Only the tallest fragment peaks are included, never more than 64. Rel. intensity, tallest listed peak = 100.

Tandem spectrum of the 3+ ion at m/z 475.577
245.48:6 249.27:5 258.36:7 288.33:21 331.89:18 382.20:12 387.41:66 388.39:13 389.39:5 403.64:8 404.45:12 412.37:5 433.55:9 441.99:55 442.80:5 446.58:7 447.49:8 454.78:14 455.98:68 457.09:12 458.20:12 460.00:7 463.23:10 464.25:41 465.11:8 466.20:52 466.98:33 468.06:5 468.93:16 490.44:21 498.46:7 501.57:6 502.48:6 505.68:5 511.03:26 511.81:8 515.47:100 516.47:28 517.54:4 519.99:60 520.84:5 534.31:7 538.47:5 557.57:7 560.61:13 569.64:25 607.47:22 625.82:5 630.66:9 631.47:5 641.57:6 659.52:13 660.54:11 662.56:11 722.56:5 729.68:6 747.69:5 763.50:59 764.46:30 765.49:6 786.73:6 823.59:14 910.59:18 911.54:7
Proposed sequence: KFEENDFQVLR
Probability correct: 99%
Elemental formula: C64H97N17O20
Calculated mass: 1423.7096 Da
Neutral mass: 1423.709 Da
Order not shown by the fragments: K1-E4, N5-D6, L10-R11
Ions assigned: 288.33 y2 | 331.89 y5 2+ | 382.20 b6 2+ | 387.41 y3 | 388.39 y3 isotope | 455.98 b7 2+ | 498.46 y4-NH3 | 511.03 y8 2+ or b8-H2O 2+ | 515.47 y4 | 516.47 y4 isotope | 519.99 b8 2+ | 534.31 b4 | 560.61 b9-H2O 2+ | 569.64 b9 2+ | 662.56 y5 | 763.50 b6 | 764.46 b6 isotope | 910.59 b7 | 911.54 b7 isotope

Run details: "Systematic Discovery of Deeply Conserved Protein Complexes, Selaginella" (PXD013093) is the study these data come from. Species of origin: Selaginella moellendorffii. Conditions of this sample: run type: fraction series; material: green tissue; extract: native protein extract, size exclusion chromatography; fraction: SEC fraction 20. Protease for the digest: trypsin. What were the spectra measured on? Orbitrap Fusion Lumos. Fragment tolerance: 0.5 m/z.